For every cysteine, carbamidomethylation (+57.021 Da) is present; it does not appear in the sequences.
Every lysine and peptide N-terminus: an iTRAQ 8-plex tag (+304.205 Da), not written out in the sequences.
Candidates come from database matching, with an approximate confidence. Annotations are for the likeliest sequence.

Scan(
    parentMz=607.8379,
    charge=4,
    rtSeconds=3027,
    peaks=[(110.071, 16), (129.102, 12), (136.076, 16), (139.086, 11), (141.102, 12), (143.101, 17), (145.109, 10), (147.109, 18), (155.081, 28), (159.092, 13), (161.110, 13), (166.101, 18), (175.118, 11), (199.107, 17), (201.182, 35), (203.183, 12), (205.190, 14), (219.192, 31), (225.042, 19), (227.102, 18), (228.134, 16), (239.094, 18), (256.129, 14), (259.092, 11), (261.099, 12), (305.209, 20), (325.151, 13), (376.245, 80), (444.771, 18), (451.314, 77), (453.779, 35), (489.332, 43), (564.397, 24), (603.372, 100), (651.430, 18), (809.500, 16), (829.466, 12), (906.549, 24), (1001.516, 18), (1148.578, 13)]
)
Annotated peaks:
mz,ion
451.314,y1 +K
564.397,y2 +L
651.430,y3 +S
809.500,y5 +GT
906.549,y6 +P
453.779,y6^2
376.245,b1 +A
489.332,b2 +I
603.372,b3 +N
829.466,b5 +PE
1001.516,b7 +N(deam)G
1148.578,b8 +F
444.771,y6-18^2
155.081,internal-PG
199.107,internal-PE-28
227.102,internal-PE
228.134,internal-IN
256.129,internal-PGT
305.209,cleaved tag
Best candidate: AINPEN(deam)GFFGVAPGTSLK (0.95)
Mods: deamidation on N6; Theoretical neutral mass: 2427.3259 Da; Precursor error: -1.4 ppm; Explained intensity: 64%; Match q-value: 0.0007; Protein match: phosphoenolpyruvate carboxykinase (GTP) (A0A499PP01); Protein positions: 334-351; Protein's organism: Ctenopharyngodon idella; Precursor neutral mass: 2427.322 Da

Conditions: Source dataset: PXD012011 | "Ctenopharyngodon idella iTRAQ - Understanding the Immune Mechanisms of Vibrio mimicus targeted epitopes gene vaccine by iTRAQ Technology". The sample under study is from Ctenopharyngodon idella. Protein extraction, trypsin digestion, iTRAQ 8-plex labelling (119, 121), strong cation exchange fractionation into 12 fractions, C18 desalting, nano-LC-MS/MS. Proteolytic enzyme: trypsin. Data acquired on Q Exactive.